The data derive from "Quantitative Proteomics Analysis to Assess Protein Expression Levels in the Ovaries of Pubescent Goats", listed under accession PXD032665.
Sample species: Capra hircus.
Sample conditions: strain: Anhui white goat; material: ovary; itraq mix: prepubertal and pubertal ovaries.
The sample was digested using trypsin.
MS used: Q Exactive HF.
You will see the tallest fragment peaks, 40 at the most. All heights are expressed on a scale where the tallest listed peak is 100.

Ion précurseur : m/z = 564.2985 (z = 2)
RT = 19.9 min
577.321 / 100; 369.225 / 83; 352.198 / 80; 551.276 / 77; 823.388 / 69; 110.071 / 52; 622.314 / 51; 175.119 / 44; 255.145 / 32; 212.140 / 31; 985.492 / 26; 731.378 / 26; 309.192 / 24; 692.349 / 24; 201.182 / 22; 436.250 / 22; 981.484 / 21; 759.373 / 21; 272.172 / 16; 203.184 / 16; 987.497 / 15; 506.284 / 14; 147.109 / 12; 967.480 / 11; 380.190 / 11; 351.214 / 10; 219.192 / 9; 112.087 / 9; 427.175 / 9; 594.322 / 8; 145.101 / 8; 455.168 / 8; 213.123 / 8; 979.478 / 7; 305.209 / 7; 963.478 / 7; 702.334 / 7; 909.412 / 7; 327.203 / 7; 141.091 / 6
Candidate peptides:
  [+304.2054]-MDAHPPR (99%)
Mods: an iTRAQ 8-plex tag on the N-terminus; Chemical formula: C41[13C]7H78N15[15N]O13S; Monoisotopic mass: 1126.5860 Da; Precursor error: -3.2 ppm; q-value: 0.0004
Explained peaks:
577.321 / 100 = y5+; 369.225 / 83 = y3+; 352.198 / 80 = y3-NH3+; 551.276 / 77 = b2+; 823.388 / 69 = ?; 110.071 / 52 = imm(H); 622.314 / 51 = b3+; 175.119 / 44 = y1+; 255.145 / 32 = y2-NH3+; 212.140 / 31 = ?; 985.492 / 26 = ?; 731.378 / 26 = a4+; 309.192 / 24 = ?; 692.349 / 24 = y6+; 201.182 / 22 = ?; 436.250 / 22 = b1+; 981.484 / 21 = ?; 759.373 / 21 = b4+; 272.172 / 16 = y2+; 203.184 / 16 = ?; 987.497 / 15 = ?; 506.284 / 14 = y4+; 147.109 / 12 = ?; 967.480 / 11 = ?; 380.190 / 11 = b4++; 351.214 / 10 = y3-H2O+; 219.192 / 9 = ?; 112.087 / 9 = imm(R-NH3); 427.175 / 9 = ?; 594.322 / 8 = a3+; 145.101 / 8 = ?; 455.168 / 8 = ?; 213.123 / 8 = ?; 979.478 / 7 = ?; 305.209 / 7 = ?; 963.478 / 7 = ?; 702.334 / 7 = ?; 909.412 / 7 = ?; 327.203 / 7 = ?; 141.091 / 6 = ?